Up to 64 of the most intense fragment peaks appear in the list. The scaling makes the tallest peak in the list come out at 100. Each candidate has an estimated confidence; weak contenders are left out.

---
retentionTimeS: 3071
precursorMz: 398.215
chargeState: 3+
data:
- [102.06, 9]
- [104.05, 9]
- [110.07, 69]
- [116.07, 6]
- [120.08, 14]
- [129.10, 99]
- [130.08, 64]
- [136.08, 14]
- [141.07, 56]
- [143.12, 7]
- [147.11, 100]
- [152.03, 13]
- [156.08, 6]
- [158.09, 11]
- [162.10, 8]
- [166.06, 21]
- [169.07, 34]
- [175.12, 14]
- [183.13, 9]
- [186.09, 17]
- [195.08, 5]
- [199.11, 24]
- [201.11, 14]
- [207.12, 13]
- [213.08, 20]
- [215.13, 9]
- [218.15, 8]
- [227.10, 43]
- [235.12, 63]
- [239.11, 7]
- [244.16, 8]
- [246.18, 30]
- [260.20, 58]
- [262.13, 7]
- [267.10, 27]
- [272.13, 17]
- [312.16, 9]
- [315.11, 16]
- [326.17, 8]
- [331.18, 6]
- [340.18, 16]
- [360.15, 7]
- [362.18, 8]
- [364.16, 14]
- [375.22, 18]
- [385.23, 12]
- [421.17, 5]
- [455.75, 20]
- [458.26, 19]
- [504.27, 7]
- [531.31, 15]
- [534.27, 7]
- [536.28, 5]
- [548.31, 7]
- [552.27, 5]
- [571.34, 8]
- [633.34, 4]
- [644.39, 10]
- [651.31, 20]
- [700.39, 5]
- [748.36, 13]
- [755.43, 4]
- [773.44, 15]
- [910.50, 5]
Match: ANPHELGVDIK
Match probability: 0.99
Also possible: nothing close
PTMs: none; Elemental formula: C52H85N15O17; Matched intensity: 41%; Stretches of unproven order: A1-N2, L6-D9
Fragment assignments: 102.06 [imm. E] | 110.07 [imm. H] | 129.10 [y1-H2O] | 130.08 [y1-NH3] | 147.11 [y1] | 186.09 [b2] | 260.20 [y2] | 364.16 [internal PHE] | 455.75 [y8(2+)] | 534.27 [internal PHELG] | 633.34 [internal PHELGV] | 644.39 [y6] | 755.43 [y7-H2O] | 773.44 [y7] | 910.50 [y8]

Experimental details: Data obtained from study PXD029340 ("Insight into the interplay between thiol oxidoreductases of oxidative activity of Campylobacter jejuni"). The sample derives from Campylobacter jejuni subsp. jejuni 81116. Digest: trypsin. Which instrument? Q Exactive.